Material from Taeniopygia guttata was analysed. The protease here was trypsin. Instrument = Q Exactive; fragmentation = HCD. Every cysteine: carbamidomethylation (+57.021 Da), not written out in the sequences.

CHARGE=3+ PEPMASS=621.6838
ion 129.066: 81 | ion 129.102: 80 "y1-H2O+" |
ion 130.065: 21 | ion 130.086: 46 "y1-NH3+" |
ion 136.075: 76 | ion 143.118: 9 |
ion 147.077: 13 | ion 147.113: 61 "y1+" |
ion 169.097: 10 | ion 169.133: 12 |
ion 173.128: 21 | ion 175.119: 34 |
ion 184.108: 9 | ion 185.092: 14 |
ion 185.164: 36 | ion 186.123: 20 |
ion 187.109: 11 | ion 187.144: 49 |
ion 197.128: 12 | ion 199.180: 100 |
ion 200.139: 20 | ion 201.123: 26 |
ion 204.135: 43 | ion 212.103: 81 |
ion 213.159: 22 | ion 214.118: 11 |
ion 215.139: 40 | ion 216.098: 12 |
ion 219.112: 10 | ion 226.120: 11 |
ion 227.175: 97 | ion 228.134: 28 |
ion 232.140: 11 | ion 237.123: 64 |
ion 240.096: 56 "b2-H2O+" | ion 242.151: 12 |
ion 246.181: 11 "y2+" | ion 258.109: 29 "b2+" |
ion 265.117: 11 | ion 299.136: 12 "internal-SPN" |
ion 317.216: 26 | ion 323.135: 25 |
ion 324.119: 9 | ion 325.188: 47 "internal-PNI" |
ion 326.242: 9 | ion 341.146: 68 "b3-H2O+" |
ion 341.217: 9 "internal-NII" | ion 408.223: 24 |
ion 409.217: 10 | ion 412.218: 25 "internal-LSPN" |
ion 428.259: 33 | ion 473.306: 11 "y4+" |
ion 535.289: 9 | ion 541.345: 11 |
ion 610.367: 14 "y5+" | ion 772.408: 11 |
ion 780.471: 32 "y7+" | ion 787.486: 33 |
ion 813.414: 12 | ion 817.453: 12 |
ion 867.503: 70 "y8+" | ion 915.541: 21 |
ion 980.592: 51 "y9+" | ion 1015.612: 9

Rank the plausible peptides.
EQTLSPNIISGLHNIVK (prob. 0.99)